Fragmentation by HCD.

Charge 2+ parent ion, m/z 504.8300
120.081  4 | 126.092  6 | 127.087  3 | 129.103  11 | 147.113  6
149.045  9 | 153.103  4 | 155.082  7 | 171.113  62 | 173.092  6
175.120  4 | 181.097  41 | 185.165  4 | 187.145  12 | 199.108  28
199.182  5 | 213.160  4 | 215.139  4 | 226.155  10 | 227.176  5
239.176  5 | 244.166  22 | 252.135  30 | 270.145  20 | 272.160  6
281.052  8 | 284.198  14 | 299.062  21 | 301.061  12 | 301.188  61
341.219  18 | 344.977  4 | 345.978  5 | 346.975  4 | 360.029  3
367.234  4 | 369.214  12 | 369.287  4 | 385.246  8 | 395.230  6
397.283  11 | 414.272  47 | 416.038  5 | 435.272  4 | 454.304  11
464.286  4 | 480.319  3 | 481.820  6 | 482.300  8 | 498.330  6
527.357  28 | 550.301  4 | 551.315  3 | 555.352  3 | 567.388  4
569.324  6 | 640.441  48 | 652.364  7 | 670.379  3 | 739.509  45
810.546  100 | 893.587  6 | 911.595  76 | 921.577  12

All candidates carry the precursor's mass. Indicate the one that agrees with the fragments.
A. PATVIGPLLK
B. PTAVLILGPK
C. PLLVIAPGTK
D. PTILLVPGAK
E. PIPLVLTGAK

(B)
Counting the matched b and y ions gives 8 for A, 13 for B, 2 for C, 4 for D and 2 for E.

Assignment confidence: very likely
Peak annotations: [(810.546, "y8"), (911.595, "y9"), (171.113, "a2"), (301.188, "y3"), (640.441, "y6"), (414.272, "y4"), (739.509, "y7"), (181.097, "b2-H2O"), (252.135, "b3-H2O"), (199.108, "b2"), (527.357, "y5"), (244.166, "y2"), (270.145, "b3"), (341.219, "a4"), (284.198, "int AVL"), (369.214, "b4"), (397.283, "int AVLI"), (129.103, "y1-H2O"), (454.304, "a5"), (226.155, "y2-H2O"), (482.300, "b5"), (385.246, "int TAVL"), (155.082, "int GP"), (147.113, "y1"), (173.092, "int TA"), (272.160, "int TAV"), (893.587, "y9-H2O"), (227.176, "int LI"), (199.182, "int LI-CO"), (213.160, "int VL"), (185.165, "int VL-CO"), (464.286, "b5-H2O"), (127.087, "int GP-CO")]